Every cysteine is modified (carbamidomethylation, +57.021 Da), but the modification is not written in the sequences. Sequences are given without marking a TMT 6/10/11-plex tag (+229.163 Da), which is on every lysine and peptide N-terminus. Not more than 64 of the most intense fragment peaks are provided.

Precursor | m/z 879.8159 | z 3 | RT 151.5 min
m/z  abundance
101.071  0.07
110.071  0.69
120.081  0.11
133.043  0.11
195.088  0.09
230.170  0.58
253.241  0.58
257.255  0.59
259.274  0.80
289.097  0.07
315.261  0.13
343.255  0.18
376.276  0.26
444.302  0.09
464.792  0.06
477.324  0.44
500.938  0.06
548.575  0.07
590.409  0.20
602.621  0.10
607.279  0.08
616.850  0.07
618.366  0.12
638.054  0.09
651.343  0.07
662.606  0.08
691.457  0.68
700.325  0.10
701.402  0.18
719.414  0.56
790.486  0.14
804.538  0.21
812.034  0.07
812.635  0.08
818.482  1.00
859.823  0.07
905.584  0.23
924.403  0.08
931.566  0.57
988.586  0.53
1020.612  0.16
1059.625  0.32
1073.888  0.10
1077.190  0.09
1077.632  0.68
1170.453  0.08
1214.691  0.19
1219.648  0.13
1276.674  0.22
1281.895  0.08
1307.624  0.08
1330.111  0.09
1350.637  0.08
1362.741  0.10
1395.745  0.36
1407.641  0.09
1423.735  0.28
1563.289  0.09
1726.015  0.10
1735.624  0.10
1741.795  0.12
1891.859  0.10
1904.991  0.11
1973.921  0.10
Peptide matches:
#1 LTSSTVLGACGFHGDTLTLTK [very strong, 99%]
Formula: C110[13C]8H195N27[15N]2O36S; Precursor error: +0.4 ppm; Bonds covered: 19 of 20; Protein: Proteasome subunit beta (MGAL_10B001090, A0A8B6C1U6); Residues whose order the peaks leave open: none
Assignments:
376.276: y1+
477.324: y2+
590.409: y3+
691.457: y4+
804.538: y5+
905.584: y6+
1020.612: y7+
1077.632: y8+
1214.691: y9+
343.255: b1+
444.302: b2+
618.366: b4+
719.414: b5+
818.482: b6+
931.566: b7+
988.586: b8+
1059.625: b9+
1219.648: b10+
1276.674: b11+
1423.735: b12+
701.402: b5-H2O+
315.261: a1+
790.486: a6+
1395.745: a12+
195.088: internal HG
289.097: internal GAC
110.071: imm. H
120.081: imm. F
133.043: imm. C(cam)
230.170: cleaved tag

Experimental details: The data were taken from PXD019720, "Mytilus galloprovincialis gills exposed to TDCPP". The specimen is from Mytilus galloprovincialis. Sample details: run type: fraction series; material: gills; mixed conditions: control, solvent control (acetone) and TDCPP 10 µg/L at 7 and 28 days; extract: high pH reversed-phase peptide fraction; fraction: fraction 8. For digestion, trypsin was used. Instrument | LTQ Orbitrap Elite.